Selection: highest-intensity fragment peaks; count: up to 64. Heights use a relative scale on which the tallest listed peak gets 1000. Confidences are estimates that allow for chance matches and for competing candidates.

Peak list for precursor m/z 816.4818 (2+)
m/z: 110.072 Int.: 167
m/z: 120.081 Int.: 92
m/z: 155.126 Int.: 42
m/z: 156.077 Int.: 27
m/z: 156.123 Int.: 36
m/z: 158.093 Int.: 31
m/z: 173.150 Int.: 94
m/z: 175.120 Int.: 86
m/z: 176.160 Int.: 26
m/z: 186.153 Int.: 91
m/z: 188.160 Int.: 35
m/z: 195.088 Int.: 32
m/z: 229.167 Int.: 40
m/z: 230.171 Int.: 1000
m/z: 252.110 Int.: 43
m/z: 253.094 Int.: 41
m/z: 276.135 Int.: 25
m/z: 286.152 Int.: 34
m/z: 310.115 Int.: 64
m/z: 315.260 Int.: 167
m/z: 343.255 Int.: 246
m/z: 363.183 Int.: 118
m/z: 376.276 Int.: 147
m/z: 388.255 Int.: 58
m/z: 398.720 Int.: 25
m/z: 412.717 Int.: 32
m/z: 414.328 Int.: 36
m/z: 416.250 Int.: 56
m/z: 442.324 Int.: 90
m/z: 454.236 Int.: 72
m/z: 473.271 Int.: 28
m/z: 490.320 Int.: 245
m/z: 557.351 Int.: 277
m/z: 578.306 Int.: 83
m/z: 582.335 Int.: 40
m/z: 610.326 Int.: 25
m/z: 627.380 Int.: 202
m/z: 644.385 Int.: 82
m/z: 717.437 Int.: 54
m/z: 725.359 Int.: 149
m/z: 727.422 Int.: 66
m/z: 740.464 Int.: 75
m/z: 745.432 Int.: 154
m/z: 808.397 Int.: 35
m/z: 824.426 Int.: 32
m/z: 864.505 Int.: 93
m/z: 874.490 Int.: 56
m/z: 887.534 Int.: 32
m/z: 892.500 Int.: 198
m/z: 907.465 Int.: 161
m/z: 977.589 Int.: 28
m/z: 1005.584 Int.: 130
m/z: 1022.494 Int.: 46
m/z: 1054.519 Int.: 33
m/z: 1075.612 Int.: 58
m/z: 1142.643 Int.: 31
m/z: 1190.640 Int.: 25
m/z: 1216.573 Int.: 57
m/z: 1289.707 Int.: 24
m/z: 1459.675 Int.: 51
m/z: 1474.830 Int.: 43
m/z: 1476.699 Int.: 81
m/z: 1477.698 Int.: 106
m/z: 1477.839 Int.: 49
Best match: [+229.1629]-LVN[+0.9840]STFLHNK[+229.1629] [99%]
Calculated mass: 1630.9448 Da
Explained intensity: 65%
Bond coverage: 9 of 9
Protein: Synaptic vesicle glycoprotein 2A (Sv2a, Q9JIS5)
Protein positions: 571-580
Annotated peaks: y1+ (376.276), y2+ (490.320), y3+ (627.380), y4+ (740.464), y5+ (887.534), y7+ (1075.612), y8+ (1190.640), y9+ (1289.707), b1+ (343.255), b2+ (442.324), b3+ (557.351), b4+ (644.385), b5+ (745.432), b6+ (892.500), b7+ (1005.584), b8+ (1142.643), b5-H2O+ (727.422), b6-H2O+ (874.490), a1+ (315.260), a2+ (414.328), a5+ (717.437), a6+ (864.505), a7+ (977.589), internal-HN (252.110), imm H (110.072), imm F (120.081), cleaved tag (230.171)

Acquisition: The sample is from Mus musculus. The sample: strain: C57BL/6J; material: pancreatic islets.